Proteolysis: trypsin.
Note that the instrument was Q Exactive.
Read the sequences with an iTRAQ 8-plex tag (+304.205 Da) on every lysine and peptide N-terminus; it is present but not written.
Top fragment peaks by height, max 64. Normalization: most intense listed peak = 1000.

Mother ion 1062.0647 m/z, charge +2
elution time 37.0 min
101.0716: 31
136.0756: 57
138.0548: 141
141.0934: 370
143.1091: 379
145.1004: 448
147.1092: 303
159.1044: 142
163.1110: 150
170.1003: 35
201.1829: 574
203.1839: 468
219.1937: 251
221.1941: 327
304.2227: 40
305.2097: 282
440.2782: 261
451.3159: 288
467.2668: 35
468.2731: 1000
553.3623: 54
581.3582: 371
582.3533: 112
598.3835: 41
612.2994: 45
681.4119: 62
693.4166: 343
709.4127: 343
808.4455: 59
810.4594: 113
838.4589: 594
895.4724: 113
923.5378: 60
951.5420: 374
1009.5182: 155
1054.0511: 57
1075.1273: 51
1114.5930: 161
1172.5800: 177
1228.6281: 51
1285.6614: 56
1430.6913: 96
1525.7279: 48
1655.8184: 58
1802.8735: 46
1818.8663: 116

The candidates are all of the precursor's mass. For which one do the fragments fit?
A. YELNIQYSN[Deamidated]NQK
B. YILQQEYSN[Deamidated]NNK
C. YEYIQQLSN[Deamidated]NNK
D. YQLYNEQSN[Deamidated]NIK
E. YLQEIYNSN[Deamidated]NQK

Best fit: E
How many b and y ions does each candidate match? 7 for A, 3 for B, 2 for C, 3 for D and 14 for E.

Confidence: firm, 99%
Fragment annotation: 101.0716: immonium Q, 136.0756: immonium Y, 305.2097: whole tag, 440.2782: a1, 451.3159: y1, 468.2731: b1, 553.3623: a2, 581.3582: b2, 681.4119: a3, 693.4166: y3, 709.4127: b3, 808.4455: y4, 810.4594: a4, 838.4589: b4, 895.4724: y5, 951.5420: b5, 1009.5182: y6, 1114.5930: b6, 1172.5800: y7, 1285.6614: y8, 1430.6913: b9, 1525.7279: y10-NH3